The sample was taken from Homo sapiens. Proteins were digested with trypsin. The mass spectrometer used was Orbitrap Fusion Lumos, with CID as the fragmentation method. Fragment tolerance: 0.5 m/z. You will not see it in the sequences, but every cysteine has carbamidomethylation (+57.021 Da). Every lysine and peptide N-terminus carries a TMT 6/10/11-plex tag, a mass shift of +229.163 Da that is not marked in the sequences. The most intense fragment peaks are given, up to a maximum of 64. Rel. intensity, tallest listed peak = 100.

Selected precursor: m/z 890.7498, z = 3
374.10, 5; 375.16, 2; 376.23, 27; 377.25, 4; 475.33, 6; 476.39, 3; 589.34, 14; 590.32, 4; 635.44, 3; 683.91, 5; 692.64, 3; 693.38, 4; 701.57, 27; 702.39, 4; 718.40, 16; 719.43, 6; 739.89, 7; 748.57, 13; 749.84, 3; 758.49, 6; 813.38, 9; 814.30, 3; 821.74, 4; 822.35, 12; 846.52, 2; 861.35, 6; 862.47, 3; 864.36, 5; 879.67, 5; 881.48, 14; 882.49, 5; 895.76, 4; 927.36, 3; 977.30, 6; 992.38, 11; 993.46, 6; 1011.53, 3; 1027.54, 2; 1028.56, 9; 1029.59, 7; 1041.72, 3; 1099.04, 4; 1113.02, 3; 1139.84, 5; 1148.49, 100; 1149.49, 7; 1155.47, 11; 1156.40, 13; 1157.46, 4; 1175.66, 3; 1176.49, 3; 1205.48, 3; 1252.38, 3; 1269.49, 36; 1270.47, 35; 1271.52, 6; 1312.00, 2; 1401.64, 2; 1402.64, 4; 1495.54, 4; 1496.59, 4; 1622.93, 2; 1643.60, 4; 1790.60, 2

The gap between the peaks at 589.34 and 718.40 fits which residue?
The residue mass of glutamate (E) is 129.04, which matches the gap of 129.06.

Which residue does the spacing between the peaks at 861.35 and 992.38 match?
The gap is 131.03, which matches methionine (M), residue mass 131.04.

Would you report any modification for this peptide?
No, nothing to report.

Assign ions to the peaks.
y1 376.23, y2 475.33, y3 589.34, y4 718.40, y5 881.48, y6 1028.56, y7 1175.66, y9 1401.64, y9(2+) 701.57, y10(2+) 758.49, y14(2+) 1027.54, y16(2+) 1156.40, b5 861.35, b6 992.38, b7 1155.47, b8 1269.49, b8(2+) 635.44, b9(2+) 683.91, b10 1495.54, b10(2+) 748.57, b11(2+) 821.74, y6-NH3 1011.53, y1 M+1 377.25, y3 M+1 590.32, y4 M+1 719.43, b5 M+1 862.47, y5 M+1 882.49, b6 M+1 993.46, y6 M+1 1029.59, b8 M+1 1270.47, b10 M+1 1496.59

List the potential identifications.
* EEEDEMYNPEFFYENVK [firm]

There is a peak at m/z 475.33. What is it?
The peak at m/z 475.33 is y2: the last 2 residues (VK), charge 1+.